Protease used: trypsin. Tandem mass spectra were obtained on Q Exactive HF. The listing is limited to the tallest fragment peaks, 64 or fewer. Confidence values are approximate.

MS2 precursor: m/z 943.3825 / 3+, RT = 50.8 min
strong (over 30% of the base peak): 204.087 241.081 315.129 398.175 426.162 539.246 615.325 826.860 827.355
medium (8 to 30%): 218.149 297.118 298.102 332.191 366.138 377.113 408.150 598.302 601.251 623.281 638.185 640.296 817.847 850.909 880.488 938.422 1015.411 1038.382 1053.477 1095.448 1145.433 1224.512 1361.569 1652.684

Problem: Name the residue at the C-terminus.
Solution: Lysine, written K.

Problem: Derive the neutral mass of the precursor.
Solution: Evaluating 3 × (m/z − 1.00728) gives 2827.126 Da.

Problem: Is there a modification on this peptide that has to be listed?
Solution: Yes, the following: cyclisation to pyroglutamate on the N-terminus, carbamidomethylation on C7, carbamidomethylation on C9 and carbamidomethylation on C18.

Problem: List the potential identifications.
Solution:
1) [-17.0265]-QEGQLTC[+57.0215]TC[+57.0215]DPGHHGDNC[+57.0215]YPWNAK [high]

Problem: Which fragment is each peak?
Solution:
426.162: b4
315.129: int. EGQ
827.355: y14^2+ isotope
826.860: y14^2+
615.325: y5
241.081: b2
539.246: b5
332.191: y3
1224.512: y10
1652.684: y14
408.150: b4-H2O
1361.569: y11
640.296: b6
1145.433: y19^2+
297.118: int. EGQ-H2O
298.102: b3
601.251: int. PGHHGD
598.302: y5-NH3
377.113: int. TC[+57.0215]D
817.847: y14-H2O^2+
938.422: y7
218.149: y2

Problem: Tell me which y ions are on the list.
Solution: y2, y3, y5, y7, y10, y11, y14 and y19.